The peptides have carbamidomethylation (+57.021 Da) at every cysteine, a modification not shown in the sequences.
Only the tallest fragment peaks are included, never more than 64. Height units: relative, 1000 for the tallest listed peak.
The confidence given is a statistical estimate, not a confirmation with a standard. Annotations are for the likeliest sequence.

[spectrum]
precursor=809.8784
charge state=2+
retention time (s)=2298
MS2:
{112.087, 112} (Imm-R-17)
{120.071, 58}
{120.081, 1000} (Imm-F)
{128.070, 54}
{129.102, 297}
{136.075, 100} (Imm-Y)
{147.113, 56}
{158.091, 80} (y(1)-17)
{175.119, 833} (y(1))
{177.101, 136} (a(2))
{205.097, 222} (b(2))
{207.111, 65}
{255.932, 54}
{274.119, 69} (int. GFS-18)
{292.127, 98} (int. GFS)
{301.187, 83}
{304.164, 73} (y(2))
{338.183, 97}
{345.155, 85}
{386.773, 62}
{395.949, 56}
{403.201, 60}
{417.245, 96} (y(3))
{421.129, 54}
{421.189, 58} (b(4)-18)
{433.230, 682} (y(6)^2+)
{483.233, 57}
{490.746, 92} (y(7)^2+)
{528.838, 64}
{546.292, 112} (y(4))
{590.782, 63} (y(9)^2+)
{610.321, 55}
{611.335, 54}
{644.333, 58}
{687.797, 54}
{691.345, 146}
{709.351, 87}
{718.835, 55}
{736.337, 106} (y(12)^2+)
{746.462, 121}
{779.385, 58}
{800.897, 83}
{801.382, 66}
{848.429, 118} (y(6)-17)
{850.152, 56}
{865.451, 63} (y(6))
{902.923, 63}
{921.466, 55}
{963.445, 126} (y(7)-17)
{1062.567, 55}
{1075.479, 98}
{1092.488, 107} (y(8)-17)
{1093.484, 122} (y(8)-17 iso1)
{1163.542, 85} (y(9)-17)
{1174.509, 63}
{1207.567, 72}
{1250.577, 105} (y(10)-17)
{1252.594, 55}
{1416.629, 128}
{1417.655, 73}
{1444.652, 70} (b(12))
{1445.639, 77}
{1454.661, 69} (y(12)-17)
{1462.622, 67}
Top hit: FGFSAEDYRELER
Estimated probability: 99%
Also possible: none found
Modifications: none
Calculated monoisotopic mass: 1617.7423 Da
Mass error: -0.1 ppm
Explained intensity: 62%
Neutral mass: 1617.742 Da
Order not fixed by the main ion series: F3-S4, A5-E6, Y8-R9

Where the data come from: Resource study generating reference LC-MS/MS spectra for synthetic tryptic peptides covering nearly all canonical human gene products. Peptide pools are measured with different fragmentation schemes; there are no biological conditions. Conditions of this sample: run type: standard. Fragment ions were generated by HCD. No biological sample was used; the peptides were synthesised.